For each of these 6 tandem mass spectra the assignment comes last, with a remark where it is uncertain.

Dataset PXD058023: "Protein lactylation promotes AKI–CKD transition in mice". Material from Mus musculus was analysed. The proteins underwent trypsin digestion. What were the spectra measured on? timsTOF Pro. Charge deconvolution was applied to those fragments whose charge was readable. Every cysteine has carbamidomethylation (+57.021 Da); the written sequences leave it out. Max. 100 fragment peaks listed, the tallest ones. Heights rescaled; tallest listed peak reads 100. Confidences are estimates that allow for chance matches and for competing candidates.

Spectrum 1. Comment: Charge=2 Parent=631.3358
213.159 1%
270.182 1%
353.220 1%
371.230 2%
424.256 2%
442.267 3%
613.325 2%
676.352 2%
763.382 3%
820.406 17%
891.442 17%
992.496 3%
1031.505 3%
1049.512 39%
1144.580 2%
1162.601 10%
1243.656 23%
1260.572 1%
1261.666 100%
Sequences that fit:
1. VLGTAGSEEGK[hydroxyisobutyryl]K, 90%
Interpreted peaks: 676.352 -> y5+ | 763.382 -> y6+ | 820.406 -> y7+ | 891.442 -> y8+ | 992.496 -> y9+ | 1049.512 -> y10+ | 1162.601 -> y11+ | 213.159 -> b2+ | 270.182 -> b3+ | 371.230 -> b4+ | 442.267 -> b5+ | 1031.505 -> y10-H2O+ | 1144.580 -> y11-H2O+ | 353.220 -> b4-H2O+ | 424.256 -> b5-H2O+ | 1261.666 -> precursor+

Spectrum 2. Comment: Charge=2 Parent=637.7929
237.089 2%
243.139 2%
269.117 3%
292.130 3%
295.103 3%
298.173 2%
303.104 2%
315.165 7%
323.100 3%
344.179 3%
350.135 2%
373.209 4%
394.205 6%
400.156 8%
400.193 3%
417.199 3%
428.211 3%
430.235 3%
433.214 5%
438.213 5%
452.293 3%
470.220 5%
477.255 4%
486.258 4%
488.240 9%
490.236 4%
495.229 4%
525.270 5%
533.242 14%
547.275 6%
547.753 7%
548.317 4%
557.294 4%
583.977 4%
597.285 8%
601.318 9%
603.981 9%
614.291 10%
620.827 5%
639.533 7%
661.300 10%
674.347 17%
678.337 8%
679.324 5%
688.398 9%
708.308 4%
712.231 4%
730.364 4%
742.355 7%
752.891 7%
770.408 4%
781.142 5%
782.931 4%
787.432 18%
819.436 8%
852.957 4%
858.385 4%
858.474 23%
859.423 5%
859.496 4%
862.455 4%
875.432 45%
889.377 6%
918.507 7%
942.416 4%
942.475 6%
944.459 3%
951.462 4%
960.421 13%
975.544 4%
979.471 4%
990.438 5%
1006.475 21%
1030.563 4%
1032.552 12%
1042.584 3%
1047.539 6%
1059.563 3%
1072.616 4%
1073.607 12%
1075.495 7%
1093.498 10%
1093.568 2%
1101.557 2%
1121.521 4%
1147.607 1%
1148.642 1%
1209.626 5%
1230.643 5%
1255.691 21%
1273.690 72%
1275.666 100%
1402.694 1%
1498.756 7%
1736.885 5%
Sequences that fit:
1. SNIAM[Oxidation]QK[hydroxyisobutyryl]MSY, 90%
Peptide ends: one end was not made by the enzyme
Interpreted peaks: 269.117 -> y2+ | 400.156 -> y3+ | 614.291 -> y4+ | 742.355 -> y5+ | 889.377 -> y6+ | 960.421 -> y7+ | 315.165 -> b3+ | 533.242 -> b5+ | 661.300 -> b6+ | 875.432 -> b7+ | 438.213 -> b7++ | 1006.475 -> b8+ | 1093.498 -> b9+ | 942.416 -> y7-H2O+ | 942.475 -> b8-CH4SO+ | 495.229 -> b8-NH3++ | 1075.495 -> b9-H2O+ | 433.214 -> int(K[hydroxyisobutyryl]MS) | 490.236 -> int(M[Oxidation]QK[hydroxyisobutyryl])

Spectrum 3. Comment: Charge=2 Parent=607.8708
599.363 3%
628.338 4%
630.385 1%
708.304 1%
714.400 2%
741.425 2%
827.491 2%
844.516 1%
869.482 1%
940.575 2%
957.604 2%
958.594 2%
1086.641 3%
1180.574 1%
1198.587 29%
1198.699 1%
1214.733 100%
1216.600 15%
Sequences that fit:
1. KELK[hydroxyisobutyryl]ELIQK, 40%
Interpreted peaks: 630.385 -> y5+ | 844.516 -> y6+ | 957.604 -> y7+ | 1086.641 -> y8+ | 714.400 -> b5+ | 827.491 -> b6+ | 940.575 -> b7+ | 599.363 -> precursor-NH3++ | 1214.733 -> precursor+

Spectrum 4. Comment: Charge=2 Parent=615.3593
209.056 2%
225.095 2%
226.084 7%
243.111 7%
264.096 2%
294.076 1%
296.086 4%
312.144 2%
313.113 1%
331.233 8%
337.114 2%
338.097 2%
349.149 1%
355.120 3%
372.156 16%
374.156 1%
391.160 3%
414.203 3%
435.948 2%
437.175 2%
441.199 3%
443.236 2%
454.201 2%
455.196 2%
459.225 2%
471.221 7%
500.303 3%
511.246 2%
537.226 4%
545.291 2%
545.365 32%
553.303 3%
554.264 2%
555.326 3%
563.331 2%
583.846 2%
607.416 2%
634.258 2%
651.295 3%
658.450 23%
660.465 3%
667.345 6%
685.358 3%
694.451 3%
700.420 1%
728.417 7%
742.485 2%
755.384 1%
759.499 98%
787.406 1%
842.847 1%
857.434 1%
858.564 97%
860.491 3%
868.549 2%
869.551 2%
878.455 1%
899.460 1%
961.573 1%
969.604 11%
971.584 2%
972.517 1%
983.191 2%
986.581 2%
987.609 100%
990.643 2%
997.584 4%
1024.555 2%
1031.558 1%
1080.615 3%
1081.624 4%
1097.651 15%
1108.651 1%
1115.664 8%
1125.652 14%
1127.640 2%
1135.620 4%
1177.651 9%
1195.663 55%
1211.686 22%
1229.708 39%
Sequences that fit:
1. NQEVTIK[hydroxyisobutyryl]ALK, 85%
Interpreted peaks: 331.233 -> y3+ | 545.365 -> y4+ | 658.450 -> y5+ | 759.499 -> y6+ | 858.564 -> y7+ | 987.609 -> y8+ | 1115.664 -> y9+ | 243.111 -> b2+ | 372.156 -> b3+ | 471.221 -> b4+ | 685.358 -> b6+ | 969.604 -> y8-H2O+ | 1097.651 -> y9-H2O+ | 225.095 -> b2-H2O+ | 226.084 -> b2-NH3+ | 355.120 -> b3-NH3+ | 454.201 -> b4-NH3+ | 554.264 -> b5-H2O+ | 667.345 -> b6-H2O+ | 1229.708 -> precursor+

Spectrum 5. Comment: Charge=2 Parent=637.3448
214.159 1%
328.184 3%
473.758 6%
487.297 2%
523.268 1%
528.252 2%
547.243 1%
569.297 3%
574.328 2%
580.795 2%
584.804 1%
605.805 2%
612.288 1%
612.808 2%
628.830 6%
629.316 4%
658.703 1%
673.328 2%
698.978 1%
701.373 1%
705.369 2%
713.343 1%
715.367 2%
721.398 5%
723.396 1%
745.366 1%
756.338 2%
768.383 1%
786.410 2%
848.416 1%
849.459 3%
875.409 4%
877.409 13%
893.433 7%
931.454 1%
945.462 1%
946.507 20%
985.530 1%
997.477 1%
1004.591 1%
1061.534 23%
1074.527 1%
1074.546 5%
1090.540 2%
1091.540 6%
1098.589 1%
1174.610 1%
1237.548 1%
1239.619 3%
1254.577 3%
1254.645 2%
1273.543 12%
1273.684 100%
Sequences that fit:
1. VLDPQFK[hydroxyisobutyryl]ANR, 90%
Interpreted peaks: 574.328 -> y4+ | 721.398 -> y5+ | 849.459 -> y6+ | 946.507 -> y7+ | 473.758 -> y7++ | 1061.534 -> y8+ | 1174.610 -> y9+ | 328.184 -> b3+ | 985.530 -> b8+ | 628.830 -> precursor-NH3++ | 1273.684 -> precursor+

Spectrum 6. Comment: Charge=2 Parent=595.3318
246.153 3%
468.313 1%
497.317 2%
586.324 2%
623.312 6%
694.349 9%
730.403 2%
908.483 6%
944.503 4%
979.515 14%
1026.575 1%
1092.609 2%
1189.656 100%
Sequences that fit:
1. PIAK[hydroxyisobutyryl]AYVDAR, 90%
Peptide ends: one end was not made by the enzyme
Interpreted peaks: 246.153 -> y2+ | 623.312 -> y5+ | 694.349 -> y6+ | 908.483 -> y7+ | 979.515 -> y8+ | 1092.609 -> y9+ | 730.403 -> b6+ | 944.503 -> b8+ | 586.324 -> precursor-H2O++ | 1189.656 -> precursor+